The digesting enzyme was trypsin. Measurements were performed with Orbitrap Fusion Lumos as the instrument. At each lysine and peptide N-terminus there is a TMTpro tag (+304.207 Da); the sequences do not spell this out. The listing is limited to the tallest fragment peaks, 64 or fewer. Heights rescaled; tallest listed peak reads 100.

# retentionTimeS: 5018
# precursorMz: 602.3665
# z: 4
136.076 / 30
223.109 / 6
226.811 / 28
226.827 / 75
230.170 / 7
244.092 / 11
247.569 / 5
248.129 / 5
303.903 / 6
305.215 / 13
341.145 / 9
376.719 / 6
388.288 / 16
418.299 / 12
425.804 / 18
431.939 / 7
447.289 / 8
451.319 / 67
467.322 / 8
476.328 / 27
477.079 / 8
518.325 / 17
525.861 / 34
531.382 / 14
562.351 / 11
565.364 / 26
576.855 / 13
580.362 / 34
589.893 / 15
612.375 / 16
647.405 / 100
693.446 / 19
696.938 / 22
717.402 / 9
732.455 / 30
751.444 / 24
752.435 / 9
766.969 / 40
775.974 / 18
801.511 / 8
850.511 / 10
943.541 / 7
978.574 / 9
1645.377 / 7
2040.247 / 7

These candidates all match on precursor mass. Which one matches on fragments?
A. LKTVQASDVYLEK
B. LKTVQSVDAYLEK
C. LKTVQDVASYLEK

LKTVQDVASYLEK (C). Matched b and y fragment ions: 10 for A, 10 for B and 14 for C.

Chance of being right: 99%
Peak annotations: y1 at 451.319, y2 at 580.362, y3 at 693.446, y5 at 943.541, b1 at 418.299, b2++ at 425.804, b3++ at 476.328, b4++ at 525.861, b5++ at 589.893, b6++ at 647.405, b7++ at 696.938, b8++ at 732.455, b9++ at 775.974, b12++ at 978.574, y2-H2O at 562.351, b3-H2O++ at 467.322, b9-H2O++ at 766.969, internal-QD at 244.092, imm. Y at 136.076, cleaved tag at 305.215